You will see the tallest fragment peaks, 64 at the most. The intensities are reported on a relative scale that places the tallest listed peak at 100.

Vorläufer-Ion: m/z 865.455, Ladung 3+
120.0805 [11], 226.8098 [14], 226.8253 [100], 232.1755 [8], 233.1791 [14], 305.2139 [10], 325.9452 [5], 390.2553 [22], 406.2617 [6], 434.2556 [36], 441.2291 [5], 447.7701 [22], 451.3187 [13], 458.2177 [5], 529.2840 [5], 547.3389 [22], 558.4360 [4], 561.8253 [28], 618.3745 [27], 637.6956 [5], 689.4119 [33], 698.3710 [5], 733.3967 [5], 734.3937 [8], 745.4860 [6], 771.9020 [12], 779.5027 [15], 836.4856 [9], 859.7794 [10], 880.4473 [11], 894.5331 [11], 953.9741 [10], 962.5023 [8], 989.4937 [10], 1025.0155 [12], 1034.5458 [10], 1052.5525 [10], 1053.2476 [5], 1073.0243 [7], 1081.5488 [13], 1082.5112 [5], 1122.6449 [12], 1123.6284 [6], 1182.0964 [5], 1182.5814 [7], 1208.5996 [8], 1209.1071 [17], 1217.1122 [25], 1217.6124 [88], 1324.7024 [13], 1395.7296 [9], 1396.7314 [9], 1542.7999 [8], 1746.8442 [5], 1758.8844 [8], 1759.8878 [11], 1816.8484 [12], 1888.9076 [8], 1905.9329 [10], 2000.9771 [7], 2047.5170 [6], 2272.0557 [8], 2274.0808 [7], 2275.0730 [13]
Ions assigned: 451.3187 (y1), 779.5027 (y4), 390.2553 (y4++), 894.5331 (y5), 447.7701 (y5++), 1122.6449 (y7), 561.8253 (y7++), 1324.7024 (y9), 1395.7296 (y10), 698.3710 (y10++), 1542.7999 (y11), 771.9020 (y11++), 1758.8844 (y13), 1905.9329 (y14), 434.2556 (b1), 547.3389 (b2), 618.3745 (b3), 689.4119 (b4), 836.4856 (b5), 1052.5525 (b7), 1888.9076 (y14-NH3), 1034.5458 (b7-H2O), 1182.5814 (b8-NH3), 406.2617 (a1), 859.7794 (prec-NH3+++), 120.0805 (imm F), 305.2139 (intact tag), 1396.7314 (y10 M+1), 1759.8878 (y13 M+1)
Putative peptide: [+304.2071]-ELAAFSQ[+0.9840]FASDLDDATRK[+304.2071]
Probability correct: 98%
Mods: a TMTpro tag on the N-terminus, deamidation on Q7 and a TMTpro tag on K18
Calculated monoisotopic mass: 2593.3521 Da
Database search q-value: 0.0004
Measured neutral mass: 2593.343 Da

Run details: Enzyme used for proteolysis: trypsin. Measured on Orbitrap Fusion Lumos.